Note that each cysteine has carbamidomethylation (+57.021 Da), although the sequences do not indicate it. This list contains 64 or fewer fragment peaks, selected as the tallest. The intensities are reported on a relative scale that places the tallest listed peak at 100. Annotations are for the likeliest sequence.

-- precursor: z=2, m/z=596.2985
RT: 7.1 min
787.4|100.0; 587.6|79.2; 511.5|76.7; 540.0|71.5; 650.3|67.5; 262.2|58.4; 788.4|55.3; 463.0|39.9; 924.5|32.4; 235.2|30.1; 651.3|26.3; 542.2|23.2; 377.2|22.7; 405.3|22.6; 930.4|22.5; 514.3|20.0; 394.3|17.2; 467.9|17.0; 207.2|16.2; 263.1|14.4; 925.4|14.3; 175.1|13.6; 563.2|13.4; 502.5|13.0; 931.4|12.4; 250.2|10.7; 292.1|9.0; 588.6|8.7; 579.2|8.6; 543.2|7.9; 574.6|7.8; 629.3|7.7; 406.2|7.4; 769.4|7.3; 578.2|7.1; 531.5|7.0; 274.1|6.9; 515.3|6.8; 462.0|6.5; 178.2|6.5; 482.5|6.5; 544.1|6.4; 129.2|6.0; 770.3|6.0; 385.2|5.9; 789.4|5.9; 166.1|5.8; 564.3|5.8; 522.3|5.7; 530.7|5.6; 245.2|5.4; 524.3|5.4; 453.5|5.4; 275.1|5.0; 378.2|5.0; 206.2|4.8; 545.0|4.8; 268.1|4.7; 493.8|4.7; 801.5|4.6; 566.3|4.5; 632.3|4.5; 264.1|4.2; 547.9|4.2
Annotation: 175.1 [y1]; 262.2 [y2]; 563.2 [y5]; 650.3 [y6]; 787.4 [y7]; 394.3 [y7++]; 924.5 [y8]; 463.0 [y8++]; 511.5 [y9++]; 540.0 [y10++]; 268.1 [b3]; 405.3 [b4]; 542.2 [b5]; 629.3 [b6]; 801.5 [b8]; 930.4 [b9]; 245.2 [y2-NH3]; 632.3 [y6-H2O]; 769.4 [y7-H2O]; 250.2 [b3-H2O]; 524.3 [b5-H2O]; 377.2 [a4]; 514.3 [a5]; 587.6 [parent-H2O++]; 406.2 [b4 M+1]; 543.2 [b5 M+1]; 564.3 [y5 M+1]; 651.3 [y6 M+1]; 788.4 [y7 M+1]; 925.4 [y8 M+1]; 931.4 [b9 M+1]
Proposed sequence: LGPHHSTAESR
Estimated confidence: very strong
Runners-up: none found
Formula: C49H78N18O17
Calculated monoisotopic mass: 1190.5792 Da
Mass error: +2.7 ppm
Cleavages seen: 9 of 10
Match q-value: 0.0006
Precursor neutral mass: 1190.582 Da

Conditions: Organism(s): Sus scrofa domesticus. Sample conditions: strain: Duroc; material: seminal plasma extracellular vesicles; method: nano-LC C18, Orbitrap Fusion Lumos, positive mode, data-dependent acquisition. Digestion enzyme: trypsin. Acquired with HCD fragmentation. Fragment tolerance: 0.5 m/z.